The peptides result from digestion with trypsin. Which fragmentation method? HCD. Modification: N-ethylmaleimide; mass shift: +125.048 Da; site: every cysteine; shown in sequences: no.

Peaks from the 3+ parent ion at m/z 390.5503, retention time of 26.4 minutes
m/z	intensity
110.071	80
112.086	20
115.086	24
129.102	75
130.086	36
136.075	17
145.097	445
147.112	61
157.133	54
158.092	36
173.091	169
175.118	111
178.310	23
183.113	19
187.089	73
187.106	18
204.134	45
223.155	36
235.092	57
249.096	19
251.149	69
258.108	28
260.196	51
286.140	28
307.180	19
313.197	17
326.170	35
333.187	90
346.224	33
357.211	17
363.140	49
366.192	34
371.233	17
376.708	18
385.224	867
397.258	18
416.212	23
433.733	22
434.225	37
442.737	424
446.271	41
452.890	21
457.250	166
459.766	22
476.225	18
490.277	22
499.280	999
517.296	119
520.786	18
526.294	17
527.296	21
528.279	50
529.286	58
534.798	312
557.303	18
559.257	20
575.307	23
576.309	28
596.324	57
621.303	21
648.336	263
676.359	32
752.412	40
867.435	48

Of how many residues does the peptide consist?
Residue count: 12.

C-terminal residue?
Arginine [R].

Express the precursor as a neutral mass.
It is 1168.629 Da, since (m/z − 1.00728) × 3 gives that value.

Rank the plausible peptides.
TALDGVRPAGGR
Estimated probability: 0.99

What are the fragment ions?
ion	m/z
y10++	499.280
y8++	385.224
a2	145.097
y9++	442.737
y11++	534.798
b2	173.091
y5	457.250
y1	175.118
y10+++	333.187
y6-NH3	596.324
y9-NH3	867.435
y8-NH3	752.412
y9-NH3++	434.225
y1-NH3	158.092
internal-LDG	286.140
y10-H2O++	490.277
y9-H2O++	433.733
R-NH3 immonium	112.086
y6++	307.180
y8-NH3++	376.708
internal-GVR	313.197